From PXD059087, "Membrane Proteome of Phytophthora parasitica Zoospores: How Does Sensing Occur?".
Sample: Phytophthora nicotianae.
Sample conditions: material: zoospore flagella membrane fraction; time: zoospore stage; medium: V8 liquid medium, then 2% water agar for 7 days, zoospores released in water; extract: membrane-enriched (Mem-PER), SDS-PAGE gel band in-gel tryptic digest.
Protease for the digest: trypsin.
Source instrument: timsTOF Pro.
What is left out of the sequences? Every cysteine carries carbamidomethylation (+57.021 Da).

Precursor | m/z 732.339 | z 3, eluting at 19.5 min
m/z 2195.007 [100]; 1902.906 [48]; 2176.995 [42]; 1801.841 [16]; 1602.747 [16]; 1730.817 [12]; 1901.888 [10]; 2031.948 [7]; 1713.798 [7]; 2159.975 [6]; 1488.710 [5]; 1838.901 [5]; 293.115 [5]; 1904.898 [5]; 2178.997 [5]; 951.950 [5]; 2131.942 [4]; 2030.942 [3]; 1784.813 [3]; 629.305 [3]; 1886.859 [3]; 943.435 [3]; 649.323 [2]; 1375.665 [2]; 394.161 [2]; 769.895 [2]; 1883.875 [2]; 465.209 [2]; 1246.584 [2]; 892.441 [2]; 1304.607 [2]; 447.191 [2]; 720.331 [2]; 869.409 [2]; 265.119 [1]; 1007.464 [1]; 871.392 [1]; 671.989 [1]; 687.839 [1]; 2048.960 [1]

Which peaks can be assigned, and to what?
649.323 (y(5)), 1246.584 (y(10)), 687.839 (y(12)++), 1488.710 (y(13)), 1602.747 (y(14)), 1730.817 (y(15)), 1801.841 (y(16)), 1902.906 (y(17)), 951.950 (y(17)++), 2031.948 (y(18)), 293.115 (b(2)), 394.161 (b(3)), 1713.798 (y(15)-NH3), 1784.813 (y(16)-NH3), 1838.901 (y(17)-CH4SO), 943.435 (y(17)-NH3++), 1007.464 (y(18)-H2O++), 447.191 (b(4)-H2O), 265.119 (a(2)), 2195.007 (precursor)

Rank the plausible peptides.
YETAQNNGAAHFLEHM[Oxidation]AFK
Reliability: 99%